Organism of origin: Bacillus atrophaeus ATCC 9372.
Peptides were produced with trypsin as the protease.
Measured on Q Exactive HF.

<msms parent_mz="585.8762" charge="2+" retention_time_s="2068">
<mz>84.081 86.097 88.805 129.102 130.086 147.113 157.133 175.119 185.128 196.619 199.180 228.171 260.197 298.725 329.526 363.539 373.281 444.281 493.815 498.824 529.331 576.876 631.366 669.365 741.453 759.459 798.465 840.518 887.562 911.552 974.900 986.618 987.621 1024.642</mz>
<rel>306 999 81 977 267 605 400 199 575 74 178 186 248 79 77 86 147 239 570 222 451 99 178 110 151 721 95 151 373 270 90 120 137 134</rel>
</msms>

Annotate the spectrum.
| m/z | ion |
|---|---|
| 147.113 | y_1 +K |
| 260.197 | y_2 +L |
| 373.281 | y_3 +L |
| 631.366 | y_5 +EE |
| 759.459 | y_6 +K |
| 887.562 | y_7 +K |
| 444.281 | y_7^2+ |
| 986.618 | y_8 +V |
| 493.815 | y_8^2+ |
| 529.331 | y_9^2+ +A |
| 185.128 | b_2 +LA |
| 798.465 | b_7 |
| 911.552 | b_8 +L |
| 1024.642 | b_9 +L |
| 129.102 | y_1-H2O |
| 130.086 | y_1-NH3 |
| 741.453 | y_6-H2O |
| 157.133 | a_2 |
| 576.876 | precursor-H2O^2+ |
| 228.171 | internal VK |
| 84.081 | Imm-K-NH3 |
| 86.097 | Imm-L/I |
| 987.621 | y_8 M+1 |

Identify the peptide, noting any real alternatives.
* LAVKKEELLK - 0.99

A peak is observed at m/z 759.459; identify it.
You are looking at y_6 at m/z 759.459, which corresponds to the last 6 residues (KEELLK), charge 1+.